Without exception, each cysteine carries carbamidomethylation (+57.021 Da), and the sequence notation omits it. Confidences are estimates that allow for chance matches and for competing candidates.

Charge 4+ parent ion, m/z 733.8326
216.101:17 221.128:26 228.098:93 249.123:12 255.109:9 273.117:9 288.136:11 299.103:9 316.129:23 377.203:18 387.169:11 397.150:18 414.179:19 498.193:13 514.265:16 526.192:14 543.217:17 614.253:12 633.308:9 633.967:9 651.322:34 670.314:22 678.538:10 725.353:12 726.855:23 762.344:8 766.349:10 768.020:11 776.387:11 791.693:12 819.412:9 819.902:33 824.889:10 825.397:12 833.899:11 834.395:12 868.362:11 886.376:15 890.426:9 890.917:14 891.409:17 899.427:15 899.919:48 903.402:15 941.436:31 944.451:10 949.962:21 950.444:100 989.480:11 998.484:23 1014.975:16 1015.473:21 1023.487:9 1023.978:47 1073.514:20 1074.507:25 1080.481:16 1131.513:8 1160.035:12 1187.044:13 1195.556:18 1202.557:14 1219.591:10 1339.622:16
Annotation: none
Call: no reliable match

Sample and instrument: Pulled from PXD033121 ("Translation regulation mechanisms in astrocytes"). The material is from Mus musculus. The digesting enzyme was trypsin. How were the spectra acquired? On Q Exactive HF, using HCD.